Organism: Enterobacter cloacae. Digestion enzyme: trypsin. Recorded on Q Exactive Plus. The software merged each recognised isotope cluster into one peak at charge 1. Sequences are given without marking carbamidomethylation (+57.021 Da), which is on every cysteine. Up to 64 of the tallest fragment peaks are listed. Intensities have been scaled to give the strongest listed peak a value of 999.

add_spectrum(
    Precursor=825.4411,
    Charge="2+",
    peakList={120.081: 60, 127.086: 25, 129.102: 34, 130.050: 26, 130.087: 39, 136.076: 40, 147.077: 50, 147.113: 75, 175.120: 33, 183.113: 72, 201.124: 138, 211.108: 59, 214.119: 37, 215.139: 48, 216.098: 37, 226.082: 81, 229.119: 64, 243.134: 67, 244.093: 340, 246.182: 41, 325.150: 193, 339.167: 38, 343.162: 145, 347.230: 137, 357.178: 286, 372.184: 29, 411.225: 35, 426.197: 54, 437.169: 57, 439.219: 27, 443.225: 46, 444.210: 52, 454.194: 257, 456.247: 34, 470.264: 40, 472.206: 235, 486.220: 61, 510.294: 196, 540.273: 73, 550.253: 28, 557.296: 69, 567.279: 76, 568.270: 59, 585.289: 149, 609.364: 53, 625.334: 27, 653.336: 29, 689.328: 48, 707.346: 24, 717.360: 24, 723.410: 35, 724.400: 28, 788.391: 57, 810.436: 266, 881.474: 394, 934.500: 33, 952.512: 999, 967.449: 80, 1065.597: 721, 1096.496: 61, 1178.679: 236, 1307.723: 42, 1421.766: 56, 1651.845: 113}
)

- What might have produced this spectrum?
  EVNELIAASNVYTVK (prob. 99%)

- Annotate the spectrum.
  y1-H2O at 129.102 | y1-NH3 at 130.087 | immonium Y at 136.076 | y1 at 147.113 | a2 at 201.124 | b2-H2O at 211.108 | int. VN at 214.119 | int. EL-CO at 215.139 | int. NE-CO at 216.098 | int. NE-H2O at 226.082 | b2 at 229.119 | int. EL at 243.134 | int. NE at 244.093 | y2 at 246.182 | b3-H2O at 325.150 | int. NEL-H2O at 339.167 | b3 at 343.162 | y3 at 347.230 | int. NEL at 357.178 | a4 at 444.210 | b4-H2O at 454.194 | int. VNEL at 456.247 | int. NELI at 470.264 | b4 at 472.206 | y4 at 510.294 | a5 at 557.296 | b5-H2O at 567.279 | b5 at 585.289 | y5 at 609.364 | y6 at 723.410 | y7 at 810.436 | y8 at 881.474 | y9-H2O at 934.500 | y9 at 952.512 | y10 at 1065.597 | y11 at 1178.679 | y12 at 1307.723 | y13 at 1421.766

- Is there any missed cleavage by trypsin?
  Zero.

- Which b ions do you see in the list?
  b2, b3, b4 and b5.

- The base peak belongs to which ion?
  That peak, m/z 952.512, is y9: the last 9 residues (AASNVYTVK), charge 1+.